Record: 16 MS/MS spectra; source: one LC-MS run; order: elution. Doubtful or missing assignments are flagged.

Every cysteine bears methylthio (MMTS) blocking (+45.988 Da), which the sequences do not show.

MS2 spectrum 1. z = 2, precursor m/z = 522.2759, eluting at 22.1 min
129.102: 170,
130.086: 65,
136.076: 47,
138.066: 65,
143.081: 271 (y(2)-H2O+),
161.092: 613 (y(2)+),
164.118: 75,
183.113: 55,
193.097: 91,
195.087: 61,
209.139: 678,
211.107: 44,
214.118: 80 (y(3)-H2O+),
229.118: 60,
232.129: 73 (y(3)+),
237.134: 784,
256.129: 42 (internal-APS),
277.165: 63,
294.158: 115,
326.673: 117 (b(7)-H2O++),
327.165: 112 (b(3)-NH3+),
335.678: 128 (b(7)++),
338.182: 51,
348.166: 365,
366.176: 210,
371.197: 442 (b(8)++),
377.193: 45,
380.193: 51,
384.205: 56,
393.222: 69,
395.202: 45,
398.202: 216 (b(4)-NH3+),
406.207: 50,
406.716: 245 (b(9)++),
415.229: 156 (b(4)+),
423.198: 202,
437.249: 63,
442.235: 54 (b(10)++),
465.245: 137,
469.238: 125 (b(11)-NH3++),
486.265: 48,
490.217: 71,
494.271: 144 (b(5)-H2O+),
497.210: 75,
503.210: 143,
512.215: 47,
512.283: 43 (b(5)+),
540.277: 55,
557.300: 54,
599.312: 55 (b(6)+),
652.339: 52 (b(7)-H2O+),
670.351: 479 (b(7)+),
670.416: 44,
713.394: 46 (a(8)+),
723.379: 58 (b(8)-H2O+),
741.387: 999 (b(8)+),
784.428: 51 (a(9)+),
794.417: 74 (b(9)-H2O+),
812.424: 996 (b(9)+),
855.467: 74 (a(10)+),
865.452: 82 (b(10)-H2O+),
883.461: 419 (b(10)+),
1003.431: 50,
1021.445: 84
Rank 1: KSQAPSAAAAAA
Match confidence: almost certain

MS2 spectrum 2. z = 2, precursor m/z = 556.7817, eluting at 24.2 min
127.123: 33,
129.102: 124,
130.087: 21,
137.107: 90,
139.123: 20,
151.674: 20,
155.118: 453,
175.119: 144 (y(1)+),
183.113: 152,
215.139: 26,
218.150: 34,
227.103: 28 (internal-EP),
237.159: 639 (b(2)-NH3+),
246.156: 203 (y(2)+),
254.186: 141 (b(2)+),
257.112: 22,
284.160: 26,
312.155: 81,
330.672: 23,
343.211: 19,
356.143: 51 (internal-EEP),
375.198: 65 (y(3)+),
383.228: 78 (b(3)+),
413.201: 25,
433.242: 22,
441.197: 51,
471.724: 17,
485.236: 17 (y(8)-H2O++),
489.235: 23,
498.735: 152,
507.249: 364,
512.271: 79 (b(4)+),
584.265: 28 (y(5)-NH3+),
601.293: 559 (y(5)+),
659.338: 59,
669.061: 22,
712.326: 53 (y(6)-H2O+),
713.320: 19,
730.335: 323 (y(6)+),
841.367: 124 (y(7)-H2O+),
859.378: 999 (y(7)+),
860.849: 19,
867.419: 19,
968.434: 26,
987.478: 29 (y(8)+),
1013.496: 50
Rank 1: [Delta:H(2)C(2)]-VKEEPEEAR
Match confidence: about even

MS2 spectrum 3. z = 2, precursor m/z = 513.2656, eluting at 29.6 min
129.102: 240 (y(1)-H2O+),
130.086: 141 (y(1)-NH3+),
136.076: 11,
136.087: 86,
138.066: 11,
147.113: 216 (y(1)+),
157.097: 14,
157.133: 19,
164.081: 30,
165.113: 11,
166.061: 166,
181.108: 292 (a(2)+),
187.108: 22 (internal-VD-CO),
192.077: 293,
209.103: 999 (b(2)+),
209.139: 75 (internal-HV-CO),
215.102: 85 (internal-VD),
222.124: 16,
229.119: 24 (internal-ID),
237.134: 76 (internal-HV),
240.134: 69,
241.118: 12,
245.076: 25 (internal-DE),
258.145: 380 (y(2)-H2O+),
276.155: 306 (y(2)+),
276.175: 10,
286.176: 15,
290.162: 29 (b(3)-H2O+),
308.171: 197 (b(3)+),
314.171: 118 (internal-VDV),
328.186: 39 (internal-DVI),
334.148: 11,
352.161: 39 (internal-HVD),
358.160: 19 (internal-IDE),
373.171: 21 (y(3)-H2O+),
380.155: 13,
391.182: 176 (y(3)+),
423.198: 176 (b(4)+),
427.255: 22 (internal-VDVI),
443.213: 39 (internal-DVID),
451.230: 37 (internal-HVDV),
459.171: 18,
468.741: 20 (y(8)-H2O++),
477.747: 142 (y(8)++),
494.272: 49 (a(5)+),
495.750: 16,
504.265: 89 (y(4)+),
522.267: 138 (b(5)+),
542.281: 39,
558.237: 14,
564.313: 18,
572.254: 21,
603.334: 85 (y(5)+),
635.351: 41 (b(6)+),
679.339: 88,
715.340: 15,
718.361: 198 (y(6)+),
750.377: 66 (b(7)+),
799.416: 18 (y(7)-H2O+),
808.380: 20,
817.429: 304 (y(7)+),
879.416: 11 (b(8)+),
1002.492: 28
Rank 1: AHVDVIDEK
Match confidence: almost certain

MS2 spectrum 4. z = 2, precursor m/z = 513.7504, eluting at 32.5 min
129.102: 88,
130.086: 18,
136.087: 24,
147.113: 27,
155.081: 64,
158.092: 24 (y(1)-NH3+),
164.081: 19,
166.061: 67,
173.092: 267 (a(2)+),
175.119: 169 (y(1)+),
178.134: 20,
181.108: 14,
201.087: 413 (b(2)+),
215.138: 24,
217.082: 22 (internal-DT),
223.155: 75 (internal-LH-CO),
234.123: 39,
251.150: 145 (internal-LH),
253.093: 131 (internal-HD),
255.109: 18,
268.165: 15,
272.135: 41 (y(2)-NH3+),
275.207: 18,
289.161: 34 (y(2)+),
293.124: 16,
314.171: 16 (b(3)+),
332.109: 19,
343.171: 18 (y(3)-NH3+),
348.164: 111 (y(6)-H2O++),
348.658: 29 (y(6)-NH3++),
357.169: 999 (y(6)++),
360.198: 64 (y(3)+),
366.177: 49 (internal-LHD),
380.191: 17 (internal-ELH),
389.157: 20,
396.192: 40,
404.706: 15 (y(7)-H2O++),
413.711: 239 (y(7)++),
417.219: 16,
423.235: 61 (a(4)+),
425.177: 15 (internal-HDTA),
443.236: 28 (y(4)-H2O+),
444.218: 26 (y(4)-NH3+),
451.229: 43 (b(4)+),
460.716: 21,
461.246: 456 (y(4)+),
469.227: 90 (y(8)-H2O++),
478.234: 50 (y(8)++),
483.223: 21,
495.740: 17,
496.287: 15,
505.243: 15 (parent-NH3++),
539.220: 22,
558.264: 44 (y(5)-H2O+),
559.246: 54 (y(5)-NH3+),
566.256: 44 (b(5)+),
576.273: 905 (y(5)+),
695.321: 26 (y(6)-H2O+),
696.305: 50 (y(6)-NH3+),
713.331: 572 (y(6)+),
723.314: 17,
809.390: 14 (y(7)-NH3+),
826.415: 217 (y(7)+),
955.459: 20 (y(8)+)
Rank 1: AELHDTANR
Match confidence: almost certain

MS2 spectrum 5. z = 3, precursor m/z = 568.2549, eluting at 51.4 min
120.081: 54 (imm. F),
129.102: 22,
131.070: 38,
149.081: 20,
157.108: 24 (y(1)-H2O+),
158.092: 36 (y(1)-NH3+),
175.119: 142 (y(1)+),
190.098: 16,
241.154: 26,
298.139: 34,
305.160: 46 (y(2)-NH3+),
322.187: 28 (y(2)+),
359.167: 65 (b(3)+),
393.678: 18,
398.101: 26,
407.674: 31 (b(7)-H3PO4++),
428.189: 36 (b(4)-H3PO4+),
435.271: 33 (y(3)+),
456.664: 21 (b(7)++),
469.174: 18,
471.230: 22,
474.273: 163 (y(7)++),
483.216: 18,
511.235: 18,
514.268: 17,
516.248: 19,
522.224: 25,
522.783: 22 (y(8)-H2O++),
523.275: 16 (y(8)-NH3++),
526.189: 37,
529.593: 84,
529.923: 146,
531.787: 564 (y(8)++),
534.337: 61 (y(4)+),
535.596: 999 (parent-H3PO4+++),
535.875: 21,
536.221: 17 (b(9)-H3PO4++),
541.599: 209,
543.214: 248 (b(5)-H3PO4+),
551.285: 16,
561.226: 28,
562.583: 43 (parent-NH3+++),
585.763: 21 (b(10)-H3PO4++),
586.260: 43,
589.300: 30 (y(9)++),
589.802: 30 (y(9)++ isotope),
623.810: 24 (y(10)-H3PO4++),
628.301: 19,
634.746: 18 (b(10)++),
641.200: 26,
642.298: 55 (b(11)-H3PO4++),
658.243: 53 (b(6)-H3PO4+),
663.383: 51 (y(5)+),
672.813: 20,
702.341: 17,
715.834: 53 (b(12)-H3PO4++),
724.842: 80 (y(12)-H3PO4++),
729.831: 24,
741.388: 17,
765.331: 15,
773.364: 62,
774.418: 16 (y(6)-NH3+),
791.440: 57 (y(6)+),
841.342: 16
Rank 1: RSDS[Phospho]DDRQEVLFR
Match confidence: almost certain

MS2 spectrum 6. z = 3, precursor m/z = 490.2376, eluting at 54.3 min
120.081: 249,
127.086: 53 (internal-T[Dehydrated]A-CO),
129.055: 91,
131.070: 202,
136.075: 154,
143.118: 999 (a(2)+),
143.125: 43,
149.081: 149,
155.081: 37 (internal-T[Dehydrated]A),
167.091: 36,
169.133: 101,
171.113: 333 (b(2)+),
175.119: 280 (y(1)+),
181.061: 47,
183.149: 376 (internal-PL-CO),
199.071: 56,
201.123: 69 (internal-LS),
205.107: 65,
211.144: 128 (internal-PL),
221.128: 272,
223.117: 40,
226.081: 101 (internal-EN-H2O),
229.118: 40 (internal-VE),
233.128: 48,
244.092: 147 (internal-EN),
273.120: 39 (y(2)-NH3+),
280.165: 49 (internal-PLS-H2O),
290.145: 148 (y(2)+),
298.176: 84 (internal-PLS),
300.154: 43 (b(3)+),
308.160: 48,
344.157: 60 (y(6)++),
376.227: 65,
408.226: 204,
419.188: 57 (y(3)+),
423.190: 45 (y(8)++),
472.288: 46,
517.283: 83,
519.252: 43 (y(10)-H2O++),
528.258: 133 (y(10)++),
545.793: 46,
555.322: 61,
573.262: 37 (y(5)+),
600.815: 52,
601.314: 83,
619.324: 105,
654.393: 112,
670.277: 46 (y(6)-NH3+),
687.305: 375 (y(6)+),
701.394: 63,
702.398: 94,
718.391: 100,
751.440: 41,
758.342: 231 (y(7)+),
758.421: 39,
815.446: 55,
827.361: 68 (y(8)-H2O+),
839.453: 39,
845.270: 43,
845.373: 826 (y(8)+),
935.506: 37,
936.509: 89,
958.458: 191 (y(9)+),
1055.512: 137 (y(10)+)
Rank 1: AVENPLSANT[Dehydrated]AEDR
Match confidence: highly likely

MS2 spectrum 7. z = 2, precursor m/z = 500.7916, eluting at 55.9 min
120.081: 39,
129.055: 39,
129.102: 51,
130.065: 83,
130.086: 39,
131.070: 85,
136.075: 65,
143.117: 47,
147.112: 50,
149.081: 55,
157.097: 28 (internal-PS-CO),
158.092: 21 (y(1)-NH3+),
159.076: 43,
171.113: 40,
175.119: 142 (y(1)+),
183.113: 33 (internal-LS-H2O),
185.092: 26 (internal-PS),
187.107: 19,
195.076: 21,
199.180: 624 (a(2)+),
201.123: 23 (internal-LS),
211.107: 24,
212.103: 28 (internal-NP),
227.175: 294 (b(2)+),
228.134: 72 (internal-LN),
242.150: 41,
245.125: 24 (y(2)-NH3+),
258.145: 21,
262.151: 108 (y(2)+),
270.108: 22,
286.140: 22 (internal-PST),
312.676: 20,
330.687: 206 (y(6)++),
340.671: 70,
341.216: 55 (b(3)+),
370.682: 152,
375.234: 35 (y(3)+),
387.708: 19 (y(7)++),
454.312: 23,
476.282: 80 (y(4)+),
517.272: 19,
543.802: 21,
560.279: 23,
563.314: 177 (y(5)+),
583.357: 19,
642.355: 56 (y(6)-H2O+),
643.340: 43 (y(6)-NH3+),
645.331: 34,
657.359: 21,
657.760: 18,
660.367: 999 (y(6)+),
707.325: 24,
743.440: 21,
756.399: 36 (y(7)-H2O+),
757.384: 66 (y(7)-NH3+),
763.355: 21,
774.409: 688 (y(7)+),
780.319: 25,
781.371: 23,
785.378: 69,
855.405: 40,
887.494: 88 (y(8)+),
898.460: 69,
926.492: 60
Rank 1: LLNPSTLSR
Match confidence: almost certain

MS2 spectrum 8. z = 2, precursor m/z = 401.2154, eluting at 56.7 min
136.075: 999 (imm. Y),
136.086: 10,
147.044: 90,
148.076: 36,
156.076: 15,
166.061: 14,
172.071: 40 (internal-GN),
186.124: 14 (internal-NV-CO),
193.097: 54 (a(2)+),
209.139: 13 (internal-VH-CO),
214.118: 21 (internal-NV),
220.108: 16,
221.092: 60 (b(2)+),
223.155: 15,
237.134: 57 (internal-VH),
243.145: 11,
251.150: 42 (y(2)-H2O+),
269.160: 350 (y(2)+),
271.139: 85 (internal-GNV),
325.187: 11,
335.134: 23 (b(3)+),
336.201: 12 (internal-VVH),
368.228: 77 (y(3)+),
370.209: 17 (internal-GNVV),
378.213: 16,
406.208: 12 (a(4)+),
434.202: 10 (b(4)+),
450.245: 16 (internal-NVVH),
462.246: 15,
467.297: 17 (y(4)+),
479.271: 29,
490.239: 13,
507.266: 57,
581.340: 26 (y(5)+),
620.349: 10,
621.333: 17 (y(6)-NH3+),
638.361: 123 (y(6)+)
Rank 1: YGNVVHL
Match confidence: almost certain

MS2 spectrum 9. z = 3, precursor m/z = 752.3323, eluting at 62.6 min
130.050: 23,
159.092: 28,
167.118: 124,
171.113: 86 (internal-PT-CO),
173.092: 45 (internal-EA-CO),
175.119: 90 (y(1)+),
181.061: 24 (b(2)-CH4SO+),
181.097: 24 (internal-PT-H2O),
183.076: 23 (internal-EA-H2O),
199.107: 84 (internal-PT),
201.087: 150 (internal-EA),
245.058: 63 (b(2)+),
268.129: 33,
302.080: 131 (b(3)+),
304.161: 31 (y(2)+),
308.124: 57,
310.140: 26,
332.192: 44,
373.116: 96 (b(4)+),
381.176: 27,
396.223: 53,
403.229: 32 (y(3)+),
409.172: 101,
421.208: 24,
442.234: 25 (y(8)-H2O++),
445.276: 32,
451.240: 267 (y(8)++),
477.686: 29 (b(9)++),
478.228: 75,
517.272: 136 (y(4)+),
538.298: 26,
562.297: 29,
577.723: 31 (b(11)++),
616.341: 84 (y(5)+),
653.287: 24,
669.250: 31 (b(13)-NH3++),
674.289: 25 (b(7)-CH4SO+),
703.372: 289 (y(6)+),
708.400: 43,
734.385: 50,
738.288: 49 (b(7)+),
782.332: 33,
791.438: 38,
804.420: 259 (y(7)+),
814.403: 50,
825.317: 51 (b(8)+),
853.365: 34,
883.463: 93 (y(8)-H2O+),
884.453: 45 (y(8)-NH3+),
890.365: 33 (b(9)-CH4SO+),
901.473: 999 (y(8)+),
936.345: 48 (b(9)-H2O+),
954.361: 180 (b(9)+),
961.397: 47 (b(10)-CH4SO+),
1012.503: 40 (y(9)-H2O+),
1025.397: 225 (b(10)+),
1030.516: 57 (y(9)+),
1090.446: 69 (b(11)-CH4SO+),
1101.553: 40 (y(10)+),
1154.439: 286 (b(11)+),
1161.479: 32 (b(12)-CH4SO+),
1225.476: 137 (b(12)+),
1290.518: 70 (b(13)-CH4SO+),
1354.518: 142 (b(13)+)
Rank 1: M[Oxidation]N[Ammonia-loss]GALDHSEAEAEPTSVNVER
Match confidence: more likely than not

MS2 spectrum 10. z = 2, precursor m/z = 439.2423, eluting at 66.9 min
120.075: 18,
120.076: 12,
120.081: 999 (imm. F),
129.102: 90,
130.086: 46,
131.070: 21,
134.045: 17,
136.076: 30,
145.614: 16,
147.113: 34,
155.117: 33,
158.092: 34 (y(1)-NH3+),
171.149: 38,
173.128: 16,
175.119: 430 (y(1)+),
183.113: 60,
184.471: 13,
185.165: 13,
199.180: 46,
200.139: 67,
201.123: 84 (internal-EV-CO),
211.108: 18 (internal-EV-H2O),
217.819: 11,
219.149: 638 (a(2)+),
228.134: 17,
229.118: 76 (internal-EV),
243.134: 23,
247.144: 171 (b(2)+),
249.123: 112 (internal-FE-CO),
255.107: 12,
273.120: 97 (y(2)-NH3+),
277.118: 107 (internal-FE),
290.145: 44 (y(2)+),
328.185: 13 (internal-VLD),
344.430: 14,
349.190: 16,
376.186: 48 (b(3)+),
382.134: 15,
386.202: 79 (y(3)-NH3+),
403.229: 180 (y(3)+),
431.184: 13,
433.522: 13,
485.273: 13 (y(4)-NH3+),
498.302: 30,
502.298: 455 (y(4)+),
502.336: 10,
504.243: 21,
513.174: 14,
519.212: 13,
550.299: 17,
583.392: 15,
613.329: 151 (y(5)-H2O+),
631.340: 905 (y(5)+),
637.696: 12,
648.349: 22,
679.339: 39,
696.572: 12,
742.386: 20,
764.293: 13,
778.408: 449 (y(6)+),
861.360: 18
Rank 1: VFEVLDR
Match confidence: almost certain

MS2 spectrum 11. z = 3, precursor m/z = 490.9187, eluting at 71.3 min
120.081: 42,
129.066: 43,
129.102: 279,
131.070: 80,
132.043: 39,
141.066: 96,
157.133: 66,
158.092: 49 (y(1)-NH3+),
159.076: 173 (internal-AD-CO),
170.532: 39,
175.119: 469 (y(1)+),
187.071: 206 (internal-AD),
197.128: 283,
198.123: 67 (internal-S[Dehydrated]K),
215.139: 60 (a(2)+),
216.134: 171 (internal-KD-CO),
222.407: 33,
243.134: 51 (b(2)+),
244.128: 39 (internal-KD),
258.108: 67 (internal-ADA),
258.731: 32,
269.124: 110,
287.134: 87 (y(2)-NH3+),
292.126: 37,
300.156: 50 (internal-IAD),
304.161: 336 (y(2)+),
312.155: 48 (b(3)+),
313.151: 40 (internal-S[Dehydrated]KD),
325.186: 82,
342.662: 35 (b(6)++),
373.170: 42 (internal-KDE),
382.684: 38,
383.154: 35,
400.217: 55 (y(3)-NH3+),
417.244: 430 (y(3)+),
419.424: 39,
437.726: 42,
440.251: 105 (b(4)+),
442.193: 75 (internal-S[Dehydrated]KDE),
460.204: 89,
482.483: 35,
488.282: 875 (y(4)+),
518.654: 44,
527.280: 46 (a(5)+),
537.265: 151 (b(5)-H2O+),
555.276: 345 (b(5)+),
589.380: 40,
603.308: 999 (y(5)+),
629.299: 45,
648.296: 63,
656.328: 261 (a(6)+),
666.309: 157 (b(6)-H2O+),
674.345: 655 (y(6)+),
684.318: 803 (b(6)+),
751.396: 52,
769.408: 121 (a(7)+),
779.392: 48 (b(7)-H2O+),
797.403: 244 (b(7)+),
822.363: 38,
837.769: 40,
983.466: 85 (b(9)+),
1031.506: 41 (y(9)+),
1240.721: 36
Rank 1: EIS[Dehydrated]KDEIADALER
Match confidence: more likely than not
Other candidates: EISKD[Dehydrated]EIADALER (less likely)

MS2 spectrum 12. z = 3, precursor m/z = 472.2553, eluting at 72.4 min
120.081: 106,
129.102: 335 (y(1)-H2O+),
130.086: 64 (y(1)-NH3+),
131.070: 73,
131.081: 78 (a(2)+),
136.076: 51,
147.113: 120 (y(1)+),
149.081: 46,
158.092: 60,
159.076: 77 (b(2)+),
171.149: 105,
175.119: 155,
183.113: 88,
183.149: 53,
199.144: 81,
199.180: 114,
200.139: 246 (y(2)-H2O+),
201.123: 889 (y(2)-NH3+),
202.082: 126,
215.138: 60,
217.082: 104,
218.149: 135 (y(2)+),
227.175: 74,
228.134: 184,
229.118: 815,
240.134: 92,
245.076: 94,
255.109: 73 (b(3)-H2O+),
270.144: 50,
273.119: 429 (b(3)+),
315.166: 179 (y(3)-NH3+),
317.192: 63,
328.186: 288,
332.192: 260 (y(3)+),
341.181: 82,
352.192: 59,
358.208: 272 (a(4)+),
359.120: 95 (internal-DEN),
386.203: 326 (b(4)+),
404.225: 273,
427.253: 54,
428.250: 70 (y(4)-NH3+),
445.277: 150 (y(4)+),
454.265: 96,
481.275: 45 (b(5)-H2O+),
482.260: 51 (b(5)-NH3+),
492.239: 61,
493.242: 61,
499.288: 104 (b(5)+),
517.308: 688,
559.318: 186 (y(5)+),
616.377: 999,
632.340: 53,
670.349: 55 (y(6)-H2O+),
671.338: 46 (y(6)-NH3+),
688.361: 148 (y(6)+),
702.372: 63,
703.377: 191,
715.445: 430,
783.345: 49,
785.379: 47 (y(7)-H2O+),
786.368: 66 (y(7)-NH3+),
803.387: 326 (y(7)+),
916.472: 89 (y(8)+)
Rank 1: ASNILLDENLNAK
Match confidence: highly likely
Other candidates: SANILLDDQLNAK (less likely)

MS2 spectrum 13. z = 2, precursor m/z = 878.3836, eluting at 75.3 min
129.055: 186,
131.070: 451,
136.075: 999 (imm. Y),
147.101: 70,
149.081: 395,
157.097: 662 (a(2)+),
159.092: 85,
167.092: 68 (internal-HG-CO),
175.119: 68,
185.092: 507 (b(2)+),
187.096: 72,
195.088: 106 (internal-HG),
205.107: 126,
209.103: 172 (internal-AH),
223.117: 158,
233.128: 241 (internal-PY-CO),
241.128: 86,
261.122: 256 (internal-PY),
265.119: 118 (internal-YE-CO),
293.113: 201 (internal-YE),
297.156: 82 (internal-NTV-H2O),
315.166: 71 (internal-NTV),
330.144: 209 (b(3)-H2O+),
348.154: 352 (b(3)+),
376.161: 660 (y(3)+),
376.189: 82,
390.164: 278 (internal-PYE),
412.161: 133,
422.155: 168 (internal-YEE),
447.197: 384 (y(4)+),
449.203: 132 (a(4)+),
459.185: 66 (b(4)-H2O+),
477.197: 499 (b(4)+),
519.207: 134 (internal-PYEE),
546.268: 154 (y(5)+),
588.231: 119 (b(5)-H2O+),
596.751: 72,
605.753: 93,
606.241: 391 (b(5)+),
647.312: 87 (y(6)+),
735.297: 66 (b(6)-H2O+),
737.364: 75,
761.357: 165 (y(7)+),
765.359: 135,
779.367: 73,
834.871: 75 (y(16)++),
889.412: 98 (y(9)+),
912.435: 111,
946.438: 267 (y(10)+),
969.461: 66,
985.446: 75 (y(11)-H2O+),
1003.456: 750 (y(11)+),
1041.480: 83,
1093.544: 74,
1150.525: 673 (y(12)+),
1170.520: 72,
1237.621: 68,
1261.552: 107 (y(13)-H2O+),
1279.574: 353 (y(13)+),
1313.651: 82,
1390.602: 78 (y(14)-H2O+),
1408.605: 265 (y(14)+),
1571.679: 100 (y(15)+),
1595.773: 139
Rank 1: SPYEEFGGGANTVAHGY
Match confidence: almost certain

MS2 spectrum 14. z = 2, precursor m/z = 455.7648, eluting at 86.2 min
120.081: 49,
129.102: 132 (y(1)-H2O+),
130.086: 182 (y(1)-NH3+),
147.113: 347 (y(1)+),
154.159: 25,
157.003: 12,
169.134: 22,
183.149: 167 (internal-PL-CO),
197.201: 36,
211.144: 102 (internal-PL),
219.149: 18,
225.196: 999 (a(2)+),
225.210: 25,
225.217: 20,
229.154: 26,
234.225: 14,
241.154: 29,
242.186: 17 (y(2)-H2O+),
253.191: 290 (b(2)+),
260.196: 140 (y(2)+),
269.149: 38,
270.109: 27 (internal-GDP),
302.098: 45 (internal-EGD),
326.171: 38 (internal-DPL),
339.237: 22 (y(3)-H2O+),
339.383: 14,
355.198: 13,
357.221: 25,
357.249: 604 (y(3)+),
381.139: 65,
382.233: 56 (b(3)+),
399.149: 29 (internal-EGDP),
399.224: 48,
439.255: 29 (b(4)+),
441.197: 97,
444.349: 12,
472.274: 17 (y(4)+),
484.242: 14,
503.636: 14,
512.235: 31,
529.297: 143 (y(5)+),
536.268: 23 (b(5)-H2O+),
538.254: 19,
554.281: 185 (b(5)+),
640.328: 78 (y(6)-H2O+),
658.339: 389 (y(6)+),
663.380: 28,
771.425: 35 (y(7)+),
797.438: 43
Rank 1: [Delta:H(2)C(2)]-LLEGDPLK
Match confidence: more likely than not

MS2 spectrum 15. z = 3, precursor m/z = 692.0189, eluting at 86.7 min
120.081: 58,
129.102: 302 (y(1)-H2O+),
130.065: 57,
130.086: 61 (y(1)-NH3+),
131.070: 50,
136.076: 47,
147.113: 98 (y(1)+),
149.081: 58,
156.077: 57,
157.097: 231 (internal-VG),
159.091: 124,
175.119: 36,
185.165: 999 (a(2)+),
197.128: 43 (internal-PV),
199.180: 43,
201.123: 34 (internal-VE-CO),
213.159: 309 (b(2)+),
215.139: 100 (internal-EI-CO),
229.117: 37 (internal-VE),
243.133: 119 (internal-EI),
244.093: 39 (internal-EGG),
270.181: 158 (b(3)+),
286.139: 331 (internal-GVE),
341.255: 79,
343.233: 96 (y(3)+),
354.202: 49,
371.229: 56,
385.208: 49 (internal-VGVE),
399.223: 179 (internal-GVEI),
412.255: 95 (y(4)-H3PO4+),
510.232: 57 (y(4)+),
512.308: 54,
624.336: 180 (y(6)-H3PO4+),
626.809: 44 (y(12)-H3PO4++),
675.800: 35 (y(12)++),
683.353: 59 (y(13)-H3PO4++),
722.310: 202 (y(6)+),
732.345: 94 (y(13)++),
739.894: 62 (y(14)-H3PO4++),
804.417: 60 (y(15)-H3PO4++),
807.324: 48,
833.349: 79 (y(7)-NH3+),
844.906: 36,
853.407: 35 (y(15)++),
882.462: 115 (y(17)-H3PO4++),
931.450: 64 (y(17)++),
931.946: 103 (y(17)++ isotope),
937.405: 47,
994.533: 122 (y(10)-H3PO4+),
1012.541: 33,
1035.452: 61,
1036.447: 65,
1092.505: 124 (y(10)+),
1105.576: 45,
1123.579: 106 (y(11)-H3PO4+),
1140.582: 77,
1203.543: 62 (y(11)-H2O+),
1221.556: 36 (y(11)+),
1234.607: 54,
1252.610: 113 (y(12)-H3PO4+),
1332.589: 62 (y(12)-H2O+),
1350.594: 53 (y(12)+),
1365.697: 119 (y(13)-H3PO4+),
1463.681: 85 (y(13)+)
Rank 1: LVGVEILEEGGKQPDS[Phospho]PVK
Match confidence: almost certain

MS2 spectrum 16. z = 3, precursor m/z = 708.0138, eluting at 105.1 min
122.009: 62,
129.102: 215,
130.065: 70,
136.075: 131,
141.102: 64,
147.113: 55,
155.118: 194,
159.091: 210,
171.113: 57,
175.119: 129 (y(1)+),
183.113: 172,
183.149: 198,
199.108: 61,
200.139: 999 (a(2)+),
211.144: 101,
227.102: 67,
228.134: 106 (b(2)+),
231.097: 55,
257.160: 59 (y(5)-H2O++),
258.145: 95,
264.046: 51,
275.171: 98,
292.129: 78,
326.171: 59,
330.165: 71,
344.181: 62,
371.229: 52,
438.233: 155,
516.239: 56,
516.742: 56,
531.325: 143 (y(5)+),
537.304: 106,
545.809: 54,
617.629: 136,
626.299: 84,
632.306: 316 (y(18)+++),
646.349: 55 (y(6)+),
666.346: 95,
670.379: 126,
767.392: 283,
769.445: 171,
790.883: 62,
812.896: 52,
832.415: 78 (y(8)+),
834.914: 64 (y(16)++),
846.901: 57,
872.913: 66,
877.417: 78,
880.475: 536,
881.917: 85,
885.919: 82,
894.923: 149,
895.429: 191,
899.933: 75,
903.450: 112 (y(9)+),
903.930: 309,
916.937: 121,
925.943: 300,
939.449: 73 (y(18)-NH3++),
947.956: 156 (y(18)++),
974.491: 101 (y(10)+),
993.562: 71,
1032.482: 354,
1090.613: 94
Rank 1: NIPELETITVAAGEDTAIAR and a calcium ion in place of two protons (+37.947 Da), position not fixed by the fragments
Match confidence: about even

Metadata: Sample from Marchantia polymorpha. The digesting enzyme was trypsin. Fragmentation was carried out by HCD, with Orbitrap Exploris 480 as the instrument.